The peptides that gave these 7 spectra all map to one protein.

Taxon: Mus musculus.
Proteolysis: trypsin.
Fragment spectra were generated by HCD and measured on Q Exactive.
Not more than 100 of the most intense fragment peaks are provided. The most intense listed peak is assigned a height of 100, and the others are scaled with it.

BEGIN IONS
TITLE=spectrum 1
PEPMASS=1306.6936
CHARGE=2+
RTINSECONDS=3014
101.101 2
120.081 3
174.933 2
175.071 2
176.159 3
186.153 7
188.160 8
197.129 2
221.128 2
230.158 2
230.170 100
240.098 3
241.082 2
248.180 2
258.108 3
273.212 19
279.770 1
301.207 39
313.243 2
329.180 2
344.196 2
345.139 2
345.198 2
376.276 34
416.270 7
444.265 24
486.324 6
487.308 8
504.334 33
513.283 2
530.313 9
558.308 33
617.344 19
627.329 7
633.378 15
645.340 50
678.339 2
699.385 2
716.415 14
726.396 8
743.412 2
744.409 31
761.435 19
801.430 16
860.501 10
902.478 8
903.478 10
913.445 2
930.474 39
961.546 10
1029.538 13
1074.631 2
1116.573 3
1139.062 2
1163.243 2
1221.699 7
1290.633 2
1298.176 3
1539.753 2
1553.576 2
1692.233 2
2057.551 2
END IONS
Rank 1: [TMT6plex]-AE[Methyl]NSVGEVSSSTFLTVQEQK[TMT6plex] - 0.90
Fragment matches: {"F immonium": 120.081, "internal-SS": 175.071, "whole tag": 230.170, "internal-E[Methyl]N-H2O": 240.098, "internal-E[Methyl]N": 258.108, "a1": 273.212, "b1": 301.207, "internal-TVQ": 329.180, "internal-E[Methyl]NS": 345.139, "y1": 376.276, "a2": 416.270, "b2": 444.265, "y2-H2O": 486.324, "y2-NH3": 487.308, "y2": 504.334, "a3": 530.313, "b3": 558.308, "a4": 617.344, "b4-H2O": 627.329, "y3": 633.378, "b4": 645.340, "a5": 716.415, "b5-H2O": 726.396, "b5": 744.409, "y4": 761.435, "b6": 801.430, "y5": 860.501, "a7": 902.478, "b7-NH3": 913.445, "b7": 930.474, "y6": 961.546, "b8": 1029.538, "y7": 1074.631, "b9": 1116.573, "y8": 1221.699, "b11": 1290.633, "p-NH3++": 1298.176}

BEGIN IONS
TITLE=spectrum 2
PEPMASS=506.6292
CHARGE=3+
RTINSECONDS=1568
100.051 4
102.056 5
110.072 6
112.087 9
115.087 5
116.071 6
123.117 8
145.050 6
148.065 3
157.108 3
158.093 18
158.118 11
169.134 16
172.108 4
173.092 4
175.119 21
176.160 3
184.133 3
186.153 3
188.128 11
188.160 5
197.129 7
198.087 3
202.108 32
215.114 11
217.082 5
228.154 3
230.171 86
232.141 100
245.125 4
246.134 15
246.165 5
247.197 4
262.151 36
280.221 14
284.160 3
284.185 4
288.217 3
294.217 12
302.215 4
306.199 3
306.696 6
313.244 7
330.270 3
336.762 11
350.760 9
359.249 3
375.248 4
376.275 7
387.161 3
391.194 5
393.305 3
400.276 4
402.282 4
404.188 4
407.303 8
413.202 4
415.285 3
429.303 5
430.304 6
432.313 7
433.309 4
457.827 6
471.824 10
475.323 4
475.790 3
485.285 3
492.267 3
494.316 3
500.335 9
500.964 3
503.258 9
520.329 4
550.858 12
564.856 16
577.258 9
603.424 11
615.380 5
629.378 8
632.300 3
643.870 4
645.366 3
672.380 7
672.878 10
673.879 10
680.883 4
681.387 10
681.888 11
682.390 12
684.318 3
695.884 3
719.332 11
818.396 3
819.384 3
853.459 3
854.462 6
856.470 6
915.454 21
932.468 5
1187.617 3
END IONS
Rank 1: [TMT6plex]-K[TMT6plex]P[Oxidation]VSEVGDGR - 0.90
Fragment matches: {"E immonium": 102.056, "R-NH3 immonium": 112.087, "y1-H2O": 157.108, "y1-NH3": 158.093, "y1": 175.119, "y2-NH3": 215.114, "whole tag": 230.171, "y2": 232.141, "b1++": 294.217, "y4-NH3": 387.161, "b3++": 400.276, "y4": 404.188, "y5": 503.258, "y6": 632.300, "b8++": 643.870, "b9++": 672.380, "b9++ M+1": 672.878, "y7": 719.332, "y8": 818.396}

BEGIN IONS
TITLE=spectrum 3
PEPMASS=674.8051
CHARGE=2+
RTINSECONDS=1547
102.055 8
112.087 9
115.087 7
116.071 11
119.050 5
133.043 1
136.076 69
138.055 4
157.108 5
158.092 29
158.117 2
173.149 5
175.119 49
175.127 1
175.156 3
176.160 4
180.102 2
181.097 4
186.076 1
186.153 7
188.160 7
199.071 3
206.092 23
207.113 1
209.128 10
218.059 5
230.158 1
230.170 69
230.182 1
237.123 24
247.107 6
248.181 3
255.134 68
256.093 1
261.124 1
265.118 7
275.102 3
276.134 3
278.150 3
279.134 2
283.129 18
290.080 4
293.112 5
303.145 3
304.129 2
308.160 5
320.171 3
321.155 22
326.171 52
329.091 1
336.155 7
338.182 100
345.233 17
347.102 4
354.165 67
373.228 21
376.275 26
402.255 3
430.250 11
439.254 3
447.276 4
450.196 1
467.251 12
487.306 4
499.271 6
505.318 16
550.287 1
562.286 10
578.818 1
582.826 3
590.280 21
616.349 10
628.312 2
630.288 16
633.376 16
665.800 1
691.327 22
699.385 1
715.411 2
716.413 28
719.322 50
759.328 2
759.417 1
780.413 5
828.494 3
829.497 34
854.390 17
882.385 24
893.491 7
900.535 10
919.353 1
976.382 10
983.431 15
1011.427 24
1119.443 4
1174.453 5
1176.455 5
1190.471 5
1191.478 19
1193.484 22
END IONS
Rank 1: [TMT6plex]-E[Methyl]GC[Carbamidomethyl]EYEYR - 0.90
Fragment matches: {"E immonium": 102.055, "R-NH3 immonium": 112.087, "C(cam) immonium": 133.043, "Y immonium": 136.076, "y1-H2O": 157.108, "y1-NH3": 158.092, "y1": 175.119, "whole tag": 230.170, "y2-H2O": 320.171, "y2-NH3": 321.155, "internal-GC[Carbamidomethyl]E-H2O": 329.091, "y2": 338.182, "a1": 345.233, "internal-GC[Carbamidomethyl]E": 347.102, "b1": 373.228, "a2": 402.255, "b2": 430.250, "y3-NH3": 450.196, "a3": 562.286, "b3": 590.280, "y4": 630.288, "p-H2O++": 665.800, "a4": 691.327, "b4": 719.322, "y5": 759.328, "a5": 854.390, "b5": 882.385, "y6": 919.353, "y7": 976.382, "a6": 983.431, "b6": 1011.427}

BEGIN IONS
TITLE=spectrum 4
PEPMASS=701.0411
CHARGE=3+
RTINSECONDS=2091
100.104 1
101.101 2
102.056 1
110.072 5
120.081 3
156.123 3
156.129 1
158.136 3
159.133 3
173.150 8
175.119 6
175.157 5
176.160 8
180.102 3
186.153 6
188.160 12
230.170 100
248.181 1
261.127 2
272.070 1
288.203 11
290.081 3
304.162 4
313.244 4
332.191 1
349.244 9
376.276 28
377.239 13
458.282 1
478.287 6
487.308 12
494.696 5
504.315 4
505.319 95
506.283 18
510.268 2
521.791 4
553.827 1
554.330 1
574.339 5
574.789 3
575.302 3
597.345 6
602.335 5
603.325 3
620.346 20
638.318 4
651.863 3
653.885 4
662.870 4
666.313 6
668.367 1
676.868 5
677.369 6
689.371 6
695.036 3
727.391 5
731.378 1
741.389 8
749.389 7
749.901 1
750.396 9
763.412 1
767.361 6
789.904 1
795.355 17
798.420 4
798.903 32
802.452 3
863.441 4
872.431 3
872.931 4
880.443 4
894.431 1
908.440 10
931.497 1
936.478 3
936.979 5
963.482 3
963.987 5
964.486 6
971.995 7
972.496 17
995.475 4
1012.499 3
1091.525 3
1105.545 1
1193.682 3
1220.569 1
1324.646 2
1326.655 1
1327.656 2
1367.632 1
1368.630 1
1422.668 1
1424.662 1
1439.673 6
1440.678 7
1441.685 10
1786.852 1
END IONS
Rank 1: [TMT6plex]-FEC[Carbamidomethyl]EISK[TMT6plex]EN[Deamidated]EK[TMT6plex] - 0.99
Fragment matches: {"E immonium": 102.056, "F immonium": 120.081, "whole tag": 230.170, "internal-EC[Carbamidomethyl]-H2O": 272.070, "internal-EC[Carbamidomethyl]": 290.081, "a1": 349.244, "y1": 376.276, "b1": 377.239, "a2": 478.287, "y2-H2O": 487.308, "y2": 505.319, "b2": 506.283, "y5++": 553.827, "y5++ M+1": 554.330, "internal-SK[TMT6plex]E": 574.339, "y6++": 597.345, "y3-H2O": 602.335, "y3-NH3": 603.325, "y3": 620.346, "a3": 638.318, "y7++": 653.885, "b3": 666.313, "b7++": 676.868, "b7++ M+1": 677.369, "internal-SK[TMT6plex]EN[Deamidated]": 689.371, "p-H2O+++": 695.036, "y4-H2O": 731.378, "b8++": 741.389, "y4": 749.389, "a4": 767.361, "b9-H2O++": 789.904, "b4": 795.355, "y9++": 798.420, "b9++": 798.903, "a5": 880.443, "b5": 908.440, "b6": 995.475, "y6": 1193.682}

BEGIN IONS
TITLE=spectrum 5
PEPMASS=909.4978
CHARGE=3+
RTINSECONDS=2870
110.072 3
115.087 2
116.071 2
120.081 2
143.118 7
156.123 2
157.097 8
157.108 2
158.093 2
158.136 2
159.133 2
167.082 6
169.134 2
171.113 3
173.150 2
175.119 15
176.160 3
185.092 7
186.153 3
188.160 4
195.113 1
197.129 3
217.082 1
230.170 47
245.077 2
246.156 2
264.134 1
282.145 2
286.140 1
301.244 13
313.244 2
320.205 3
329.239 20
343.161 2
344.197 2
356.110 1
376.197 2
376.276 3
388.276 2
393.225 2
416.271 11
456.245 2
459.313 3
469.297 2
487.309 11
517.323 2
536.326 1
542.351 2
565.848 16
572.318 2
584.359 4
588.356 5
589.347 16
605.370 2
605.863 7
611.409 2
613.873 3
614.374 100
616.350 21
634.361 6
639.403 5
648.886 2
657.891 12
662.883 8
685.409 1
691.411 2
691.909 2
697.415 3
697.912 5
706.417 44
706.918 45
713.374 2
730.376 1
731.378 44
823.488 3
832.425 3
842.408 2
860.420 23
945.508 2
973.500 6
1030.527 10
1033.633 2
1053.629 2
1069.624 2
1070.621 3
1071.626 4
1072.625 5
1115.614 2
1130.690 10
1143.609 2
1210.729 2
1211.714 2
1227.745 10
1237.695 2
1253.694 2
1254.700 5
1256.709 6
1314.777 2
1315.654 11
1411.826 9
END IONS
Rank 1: [TMT6plex]-VSAEN[Deamidated]EIGIGDPSPPSK[TMT6plex]PVFAR - 0.99
Fragment matches: {"F immonium": 120.081, "internal-IG-CO": 143.118, "internal-PS-CO": 157.097, "y1-H2O": 157.108, "y1-NH3": 158.093, "internal-PS-H2O": 167.082, "internal-PV-CO": 169.134, "internal-IG": 171.113, "y1": 175.119, "internal-PS": 185.092, "internal-PP": 195.113, "internal-PV": 197.129, "internal-EN[Deamidated]-CO": 217.082, "whole tag": 230.170, "internal-EN[Deamidated]": 245.077, "y2": 246.156, "internal-PSP-H2O": 264.134, "internal-PSP": 282.145, "internal-IGD": 286.140, "a1": 301.244, "b1": 329.239, "internal-GIGD": 343.161, "internal-PVF": 344.197, "y3-NH3": 376.197, "a2": 388.276, "y3": 393.225, "b2": 416.271, "a3": 459.313, "b3-H2O": 469.297, "b3": 487.309, "y7++": 517.323, "internal-PSK[TMT6plex]": 542.351, "y8++": 565.848, "y5-NH3": 572.318, "a4": 588.356, "y5": 589.347, "y9-H2O++": 605.370, "y9-NH3++": 605.863, "y9++": 614.374, "b4": 616.350, "internal-PPSK[TMT6plex]": 639.403, "y10-H2O++": 648.886, "y10++": 657.891, "y11-H2O++": 697.415, "y11-H2O++ M+1": 697.912, "y11++": 706.417, "y11++ M+1": 706.918, "b5-H2O": 713.374, "b5": 731.378, "internal-PSPPSK[TMT6plex]": 823.488, "a6": 832.425, "b6-H2O": 842.408, "b6": 860.420, "a7": 945.508, "b7": 973.500, "b8": 1030.527, "y7": 1033.633, "a9": 1115.614, "y8": 1130.690, "b9": 1143.609, "y9": 1227.745, "y10": 1314.777, "b11": 1315.654, "y11": 1411.826}

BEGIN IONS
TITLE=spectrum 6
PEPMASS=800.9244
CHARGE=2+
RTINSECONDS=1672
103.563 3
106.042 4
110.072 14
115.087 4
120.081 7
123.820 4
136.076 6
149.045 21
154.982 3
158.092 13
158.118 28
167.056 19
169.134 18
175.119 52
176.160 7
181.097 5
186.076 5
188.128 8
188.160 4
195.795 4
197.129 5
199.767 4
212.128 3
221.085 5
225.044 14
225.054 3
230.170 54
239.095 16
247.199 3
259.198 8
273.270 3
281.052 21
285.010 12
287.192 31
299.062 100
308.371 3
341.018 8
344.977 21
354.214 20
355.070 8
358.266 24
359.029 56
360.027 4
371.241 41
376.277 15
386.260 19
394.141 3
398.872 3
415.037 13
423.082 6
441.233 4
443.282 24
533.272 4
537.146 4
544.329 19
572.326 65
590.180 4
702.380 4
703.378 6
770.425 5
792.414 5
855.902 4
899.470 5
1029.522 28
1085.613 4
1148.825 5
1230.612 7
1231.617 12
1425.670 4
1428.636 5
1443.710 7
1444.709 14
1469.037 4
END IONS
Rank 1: [TMT6plex]-GVGEPTETTEPVR - 0.99
Fragment matches: {"y1-NH3": 158.092, "y1": 175.119, "whole tag": 230.170, "a1": 259.198, "b1": 287.192, "y3-NH3": 354.214, "a2": 358.266, "y3": 371.241, "b2": 386.260, "b3": 443.282, "a4": 544.329, "b4": 572.326, "y6": 702.380, "b6": 770.425, "p-NH3++": 792.414, "b7": 899.470, "y9": 1029.522, "b10": 1230.612}

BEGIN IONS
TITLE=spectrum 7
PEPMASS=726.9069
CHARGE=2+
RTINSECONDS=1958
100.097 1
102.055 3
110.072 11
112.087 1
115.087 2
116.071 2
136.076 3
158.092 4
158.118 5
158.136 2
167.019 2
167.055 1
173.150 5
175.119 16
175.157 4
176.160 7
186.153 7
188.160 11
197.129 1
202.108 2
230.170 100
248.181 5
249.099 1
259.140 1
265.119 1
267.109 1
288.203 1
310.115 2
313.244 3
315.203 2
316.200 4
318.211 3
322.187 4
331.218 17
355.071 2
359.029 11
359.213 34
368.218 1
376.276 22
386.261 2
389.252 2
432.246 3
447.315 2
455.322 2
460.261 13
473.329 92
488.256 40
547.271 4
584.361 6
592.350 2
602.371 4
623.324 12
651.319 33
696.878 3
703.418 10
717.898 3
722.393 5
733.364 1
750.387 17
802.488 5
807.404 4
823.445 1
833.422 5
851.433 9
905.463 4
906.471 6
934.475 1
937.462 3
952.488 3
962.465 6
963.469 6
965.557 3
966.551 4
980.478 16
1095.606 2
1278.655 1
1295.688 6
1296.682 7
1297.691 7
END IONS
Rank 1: [TMT6plex]-EEYVTEPK[TMT6plex] - 0.99
Fragment matches: {"E immonium": 102.055, "Y immonium": 136.076, "whole tag": 230.170, "a1": 331.218, "b1": 359.213, "y1": 376.276, "y2-H2O": 455.322, "a2": 460.261, "y2": 473.329, "b2": 488.256, "y3-H2O": 584.361, "y3": 602.371, "a3": 623.324, "b3": 651.319, "y4": 703.418, "p-H2O++": 717.898, "a4": 722.393, "b4": 750.387, "y5": 802.488, "a5": 823.445, "b5-H2O": 833.422, "b5": 851.433, "a6": 952.488, "b6-H2O": 962.465, "b6-H2O M+1": 963.469, "y6": 965.557, "b6": 980.478}

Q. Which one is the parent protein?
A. Titin (Ttn, A2ASS6).